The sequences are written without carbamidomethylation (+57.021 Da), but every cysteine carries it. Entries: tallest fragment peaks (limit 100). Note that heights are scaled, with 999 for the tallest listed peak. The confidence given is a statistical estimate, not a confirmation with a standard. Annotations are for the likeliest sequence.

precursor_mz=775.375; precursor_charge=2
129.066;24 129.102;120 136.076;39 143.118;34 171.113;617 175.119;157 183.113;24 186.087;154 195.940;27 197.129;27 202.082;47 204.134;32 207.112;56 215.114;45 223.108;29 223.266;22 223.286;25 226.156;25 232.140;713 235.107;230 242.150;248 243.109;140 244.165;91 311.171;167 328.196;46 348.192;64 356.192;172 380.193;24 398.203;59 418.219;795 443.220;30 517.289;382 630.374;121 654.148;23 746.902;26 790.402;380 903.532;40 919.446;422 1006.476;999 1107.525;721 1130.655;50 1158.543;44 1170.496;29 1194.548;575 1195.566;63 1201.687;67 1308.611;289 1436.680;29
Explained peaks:
- y1, 175.119
- y2, 232.140
- y3, 418.219
- y4, 517.289
- y5, 630.374
- y6, 790.402
- y7, 919.446
- y8, 1006.476
- y9, 1107.525
- y10, 1194.548
- y11, 1308.611
- b2, 171.113
- b3, 242.150
- b4, 356.192
- b5, 443.220
- y2-NH3, 215.114
- a2, 143.118
- a4, 328.196
- int GA, 129.066
- int AN, 186.087
- int NS, 202.082
- int GAN, 243.109
Matches: {"LGANSTSECIVWGR": "99%"}
PTMs: only the fixed ones
Share of listed intensity explained: 83%
Bonds covered: 12 of 13
From protein: succinate dehydrogenase (sdhA, A0A060HMQ1)
Protein's organism: Nitrososphaera viennensis
Neutral mass: 1548.735 Da
Order not shown by the fragments: L1-G2

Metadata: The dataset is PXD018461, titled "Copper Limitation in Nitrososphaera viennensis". This one is from Nitrososphaera viennensis EN76. Recorded for this sample: strain: EN76; material: cells; treatment: copper limitation (TETA chelator); time: 13 days; extract: TRIzol protein extract. Protease used: trypsin. Measured on Q Exactive Plus. These are deconvoluted peaks, so an ion of higher charge, the precursor included, can appear at its 1+ m/z.